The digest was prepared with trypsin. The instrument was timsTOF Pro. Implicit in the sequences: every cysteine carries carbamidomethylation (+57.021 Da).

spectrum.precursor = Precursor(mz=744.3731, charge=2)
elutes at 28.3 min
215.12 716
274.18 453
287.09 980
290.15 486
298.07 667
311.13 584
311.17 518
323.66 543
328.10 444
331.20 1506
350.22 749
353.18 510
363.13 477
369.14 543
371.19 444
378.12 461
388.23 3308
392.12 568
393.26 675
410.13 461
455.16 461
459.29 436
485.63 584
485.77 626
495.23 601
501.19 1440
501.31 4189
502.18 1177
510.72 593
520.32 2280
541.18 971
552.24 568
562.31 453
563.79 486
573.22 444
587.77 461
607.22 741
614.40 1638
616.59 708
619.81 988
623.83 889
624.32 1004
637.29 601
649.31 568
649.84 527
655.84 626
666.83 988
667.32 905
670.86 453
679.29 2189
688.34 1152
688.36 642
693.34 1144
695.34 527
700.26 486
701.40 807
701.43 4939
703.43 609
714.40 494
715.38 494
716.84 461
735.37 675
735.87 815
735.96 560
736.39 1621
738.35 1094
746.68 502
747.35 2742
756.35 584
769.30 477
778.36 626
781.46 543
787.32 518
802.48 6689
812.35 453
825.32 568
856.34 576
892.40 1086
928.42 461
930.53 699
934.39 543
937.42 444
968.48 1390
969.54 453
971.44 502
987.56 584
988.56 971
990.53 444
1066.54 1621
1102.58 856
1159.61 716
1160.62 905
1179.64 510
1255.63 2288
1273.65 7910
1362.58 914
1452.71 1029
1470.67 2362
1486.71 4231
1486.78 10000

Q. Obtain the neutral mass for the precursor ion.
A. With 1.00728 as the proton mass, (m/z − 1.00728) × 2 = 1486.732 Da.

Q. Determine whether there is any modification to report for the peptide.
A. No modifications to list.

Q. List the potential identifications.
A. DVNGDGQTSLINVR 99%

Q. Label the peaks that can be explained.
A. [(274.18, "y2 +VR"), (388.23, "y3 +N"), (501.31, "y4 +I"), (614.40, "y5 +L"), (701.43, "y6 +S"), (802.48, "y7 +T"), (930.53, "y8 +Q"), (987.56, "y9 +G"), (1102.58, "y10 +D"), (1159.61, "y11 +G"), (1273.65, "y12 +N"), (501.19, "b5"), (787.32, "b8 +GQT"), (969.54, "y9-H2O"), (485.77, "y9-NH3^2+"), (1255.63, "y12-H2O"), (311.13, "b3-H2O"), (369.14, "b4-NH3"), (541.18, "b6-NH3"), (769.30, "b8-H2O"), (856.34, "b9-H2O"), (735.37, "parent-H2O^2+"), (735.87, "parent-NH3^2+"), (1160.62, "y11 isotope")]

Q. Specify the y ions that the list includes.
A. y2, y3, y4, y5, y6, y7, y8, y9, y10, y11 and y12.

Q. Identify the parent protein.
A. TonB-dependent receptor (CCNA_03248, A0A0H3CB68), residues 461 to 474.

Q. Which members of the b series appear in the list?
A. b5 and b8.